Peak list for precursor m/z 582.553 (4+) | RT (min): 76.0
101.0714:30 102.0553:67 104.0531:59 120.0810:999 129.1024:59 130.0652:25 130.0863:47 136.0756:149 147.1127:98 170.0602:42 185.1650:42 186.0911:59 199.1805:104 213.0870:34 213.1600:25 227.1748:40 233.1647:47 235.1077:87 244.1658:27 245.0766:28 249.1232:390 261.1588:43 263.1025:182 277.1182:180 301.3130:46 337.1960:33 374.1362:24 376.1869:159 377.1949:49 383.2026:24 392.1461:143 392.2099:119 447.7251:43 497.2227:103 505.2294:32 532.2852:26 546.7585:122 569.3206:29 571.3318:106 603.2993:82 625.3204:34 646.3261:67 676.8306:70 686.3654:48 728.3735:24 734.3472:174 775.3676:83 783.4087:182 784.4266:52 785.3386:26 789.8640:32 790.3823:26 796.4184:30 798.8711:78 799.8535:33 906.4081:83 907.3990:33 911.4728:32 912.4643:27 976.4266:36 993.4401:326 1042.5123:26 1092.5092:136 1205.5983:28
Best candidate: LLNLRVGDAQGMFEPDGGGRPK
Reliability: fairly confident
Theoretical neutral mass: 2326.1852 Da
Backbone bonds with an ion: 8 of 21
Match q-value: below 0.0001
Residues the ladder does not order: N3-G11, M12-F13, G17-R20
Fragment assignments:
147.11 → y1
244.17 → y2
571.33 → y6
686.37 → y7
783.41 → y8
392.21 → y8(2+)
912.46 → y9
227.17 → b2
569.32 → b11(2+)
1042.51 → b20(2+)
129.10 → y1-H2O
130.09 → y1-NH3
383.20 → y8-H2O(2+)
447.73 → y9-H2O(2+)
199.18 → a2
101.07 → Imm-Q
102.06 → Imm-E
104.05 → Imm-M
120.08 → Imm-F
Another precursor seems to contribute: FEDFLVSMENNRDK, 3+, precursor 581.94. Ions: b2 277.12, b3 392.15, y4 532.29, y5 646.33, y6 775.37, y7 906.41, y8 993.44, y9 1092.51, y10 1205.60

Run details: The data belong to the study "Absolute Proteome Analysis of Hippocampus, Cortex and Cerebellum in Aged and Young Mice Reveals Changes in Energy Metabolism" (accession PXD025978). Species: Mus musculus. Recorded for this sample: strain: C57BL/10J; extract: SDS lysate, MED FASP LysC and trypsin digest. For digestion, trypsin was used. For these measurements the instrument was Q Exactive HF and fragmentation was done by HCD.